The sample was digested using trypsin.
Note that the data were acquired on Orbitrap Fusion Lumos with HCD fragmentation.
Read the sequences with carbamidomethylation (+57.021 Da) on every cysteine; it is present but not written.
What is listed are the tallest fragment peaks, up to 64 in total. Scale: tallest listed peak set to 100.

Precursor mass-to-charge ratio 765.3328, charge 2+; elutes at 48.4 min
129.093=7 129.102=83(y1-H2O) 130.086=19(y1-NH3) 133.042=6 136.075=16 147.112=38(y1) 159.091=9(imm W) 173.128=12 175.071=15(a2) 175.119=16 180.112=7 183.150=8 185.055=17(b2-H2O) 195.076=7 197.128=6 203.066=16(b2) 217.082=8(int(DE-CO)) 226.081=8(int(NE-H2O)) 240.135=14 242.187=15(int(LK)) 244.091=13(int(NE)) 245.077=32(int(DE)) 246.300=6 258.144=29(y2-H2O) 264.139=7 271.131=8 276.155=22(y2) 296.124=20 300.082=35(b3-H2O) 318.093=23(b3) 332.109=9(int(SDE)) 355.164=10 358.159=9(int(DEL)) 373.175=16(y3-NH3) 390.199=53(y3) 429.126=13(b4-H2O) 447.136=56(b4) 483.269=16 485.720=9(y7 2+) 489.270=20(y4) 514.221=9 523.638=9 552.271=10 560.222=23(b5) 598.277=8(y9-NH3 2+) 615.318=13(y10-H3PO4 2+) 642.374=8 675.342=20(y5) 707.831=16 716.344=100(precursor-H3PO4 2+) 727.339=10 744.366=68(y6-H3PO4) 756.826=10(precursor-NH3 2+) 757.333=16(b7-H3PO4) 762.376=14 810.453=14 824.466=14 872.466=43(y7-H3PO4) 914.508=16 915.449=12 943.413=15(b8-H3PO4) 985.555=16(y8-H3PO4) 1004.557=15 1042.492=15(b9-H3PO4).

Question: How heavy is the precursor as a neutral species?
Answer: A neutral mass of 1528.651 Da follows from (m/z − 1.00728) × 2.

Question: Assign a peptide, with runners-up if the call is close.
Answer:
* DSDELKS(+79.97)WVNEK, probability 0.99

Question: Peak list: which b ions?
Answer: b2, b3, b4 and b5.